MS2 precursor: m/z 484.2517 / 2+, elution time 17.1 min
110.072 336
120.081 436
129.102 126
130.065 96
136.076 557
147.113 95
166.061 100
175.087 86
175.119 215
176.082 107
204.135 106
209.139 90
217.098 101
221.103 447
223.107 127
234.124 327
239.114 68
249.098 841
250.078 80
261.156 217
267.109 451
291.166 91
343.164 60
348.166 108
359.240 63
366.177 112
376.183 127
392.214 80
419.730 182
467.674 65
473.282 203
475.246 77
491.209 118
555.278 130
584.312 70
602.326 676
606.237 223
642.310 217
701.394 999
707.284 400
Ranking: {"EHVENLAR": "99%"}
PTMs: none
Formula: C40H66N14O14
Calculated monoisotopic mass: 966.4883 Da
Observed mass: 966.489 Da
Order not shown by the fragments: L6-A7
Ions assigned:
110.07	Imm-H
175.12	y1
239.11	a2
249.10	b2-18
267.11	b2
343.16	internal-VEN
348.17	b3-18
359.24	y3
366.18	b3
419.73	y7^2
473.28	y4
475.25	parent-18^2
584.31	y5-18
602.33	y5
701.39	y6
Likely interfering peptide: NFTDDDGGK, charge 2, m/z 484.70; its peaks: y1 147.11, y2 204.14, y3 261.16, y4 376.18, y5 491.21, y6 606.24, y7 707.28

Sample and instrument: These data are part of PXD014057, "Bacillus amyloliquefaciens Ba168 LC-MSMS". The sample is from Bacillus amyloliquefaciens. Experimental condition: strain: Ba168 (CGMCC 6462); material: culture supernatant proteins; medium: inorganic nitrogen medium (glucose, ammonium sulfate); time: 72 h; extract: ammonium sulfate precipitate, tryptic digest. For digestion, trypsin was used. Spectra were acquired on Q Exactive.